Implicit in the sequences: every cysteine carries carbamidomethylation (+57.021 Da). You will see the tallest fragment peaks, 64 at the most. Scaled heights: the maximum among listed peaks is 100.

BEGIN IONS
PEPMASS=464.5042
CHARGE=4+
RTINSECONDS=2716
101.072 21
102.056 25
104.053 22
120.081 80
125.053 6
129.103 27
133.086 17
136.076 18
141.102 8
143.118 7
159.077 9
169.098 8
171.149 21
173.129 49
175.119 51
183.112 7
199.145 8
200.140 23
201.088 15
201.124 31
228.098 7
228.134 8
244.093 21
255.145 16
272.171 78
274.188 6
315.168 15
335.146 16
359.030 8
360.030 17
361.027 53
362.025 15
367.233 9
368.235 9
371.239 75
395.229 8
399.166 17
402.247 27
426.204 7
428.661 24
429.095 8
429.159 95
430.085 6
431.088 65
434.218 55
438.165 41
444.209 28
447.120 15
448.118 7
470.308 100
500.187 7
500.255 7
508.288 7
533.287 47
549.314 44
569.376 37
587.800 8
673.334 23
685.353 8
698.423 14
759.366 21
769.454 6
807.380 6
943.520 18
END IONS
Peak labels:
101.07,imm. Q
102.06,imm. E
173.13,a2
175.12,y1
183.11,b2-H2O
201.12,b2
255.15,y2-NH3
272.17,y2
315.17,b3
371.24,y3
426.20,b4-H2O
444.21,b4
470.31,y4
569.38,y5
685.35,b6
698.42,y6
769.45,y7
943.52,y9
Matches:
#1 TVNELQNLSSAEVVVPR 0.99
Mods: none
Formula: C79H135N23O28
Error: +1.6 ppm
Bonds covered: 12 of 16
Protein: Insulin-like growth factor 2 mRNA-binding protein 3 (IGF2BP3, O00425)
Organism: Homo sapiens

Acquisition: Taxonomy: Homo sapiens. The sample: strain: HEK293T; medium: DMEM with 10% fetal calf serum and 2 mM glutamine; method: Q Exactive, HCD, label-free. The enzyme used for digestion was trypsin. Note that fragmentation was by HCD.